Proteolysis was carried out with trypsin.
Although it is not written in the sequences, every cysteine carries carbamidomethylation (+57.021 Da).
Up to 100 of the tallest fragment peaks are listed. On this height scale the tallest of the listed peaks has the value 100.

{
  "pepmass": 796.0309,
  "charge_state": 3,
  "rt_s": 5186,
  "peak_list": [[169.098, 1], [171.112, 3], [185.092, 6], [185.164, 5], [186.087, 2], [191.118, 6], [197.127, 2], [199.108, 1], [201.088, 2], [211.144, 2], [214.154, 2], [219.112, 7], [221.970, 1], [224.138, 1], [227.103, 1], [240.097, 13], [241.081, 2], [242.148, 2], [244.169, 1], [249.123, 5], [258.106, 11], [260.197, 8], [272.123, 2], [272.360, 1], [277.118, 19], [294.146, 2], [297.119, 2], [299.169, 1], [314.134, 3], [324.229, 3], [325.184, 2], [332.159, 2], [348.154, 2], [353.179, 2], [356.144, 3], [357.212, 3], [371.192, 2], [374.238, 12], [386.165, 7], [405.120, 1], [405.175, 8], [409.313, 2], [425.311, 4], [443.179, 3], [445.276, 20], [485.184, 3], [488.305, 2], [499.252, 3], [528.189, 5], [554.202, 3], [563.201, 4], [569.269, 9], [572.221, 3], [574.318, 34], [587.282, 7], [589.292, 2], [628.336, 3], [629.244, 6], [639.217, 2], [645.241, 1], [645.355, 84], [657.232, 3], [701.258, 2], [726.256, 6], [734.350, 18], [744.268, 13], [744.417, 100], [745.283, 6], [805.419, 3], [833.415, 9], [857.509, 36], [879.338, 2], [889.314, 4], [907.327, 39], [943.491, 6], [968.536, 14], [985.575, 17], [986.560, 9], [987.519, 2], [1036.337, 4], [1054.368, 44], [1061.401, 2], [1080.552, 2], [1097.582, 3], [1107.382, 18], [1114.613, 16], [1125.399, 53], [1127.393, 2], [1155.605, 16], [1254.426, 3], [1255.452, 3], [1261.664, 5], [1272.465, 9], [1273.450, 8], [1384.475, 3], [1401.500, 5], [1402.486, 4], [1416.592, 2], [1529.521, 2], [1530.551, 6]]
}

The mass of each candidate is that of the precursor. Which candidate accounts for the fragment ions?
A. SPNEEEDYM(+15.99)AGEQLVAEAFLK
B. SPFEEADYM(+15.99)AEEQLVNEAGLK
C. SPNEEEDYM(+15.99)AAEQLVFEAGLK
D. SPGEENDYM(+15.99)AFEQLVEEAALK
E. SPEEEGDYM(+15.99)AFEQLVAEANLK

Chosen: E (SPEEEGDYM(+15.99)AFEQLVAEANLK). For the b and y ions, the match counts are 3 for A, 3 for B, 2 for C, 2 for D and 21 for E.

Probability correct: 0.98
Ions assigned:
- y2, 260.197
- y3, 374.238
- y4, 445.276
- y5, 574.318
- y6, 645.355
- y7, 744.417
- y8, 857.509
- y9, 985.575
- y10, 1114.613
- y11, 1261.664
- b2, 185.092
- b3, 314.134
- b4, 443.179
- b5, 572.221
- b6, 629.244
- b7, 744.268
- b8, 907.327
- b9, 1054.368
- b10, 1125.399
- b11, 1272.465
- b12, 1401.500
- y3-NH3, 357.212
- y6-NH3, 628.336
- y9-NH3, 968.536
- y10-NH3, 1097.582
- b5-H2O, 554.202
- b7-H2O, 726.256
- b8-H2O, 889.314
- b9-H2O, 1036.337
- b10-CH4SO, 1061.401
- b10-H2O, 1107.382
- a8, 879.338
- VA internal, 171.112
- AN internal, 186.087
- AF-CO internal, 191.118
- PE-CO internal, 199.108
- AE internal, 201.088
- QL-CO internal, 214.154
- AF internal, 219.112
- PE internal, 227.103
- EQ-H2O internal, 240.097
- QL internal, 242.148
- FE-CO internal, 249.123
- EQ internal, 258.106
- AEA internal, 272.123
- FE internal, 277.118
- ANL internal, 299.169
- AFE internal, 348.154
- EQL-H2O internal, 353.179
- PEE internal, 356.144
- EQL internal, 371.192
- AEAN internal, 386.165
- FEQ internal, 405.175
- PEEE internal, 485.184
- PEEEGD internal, 657.232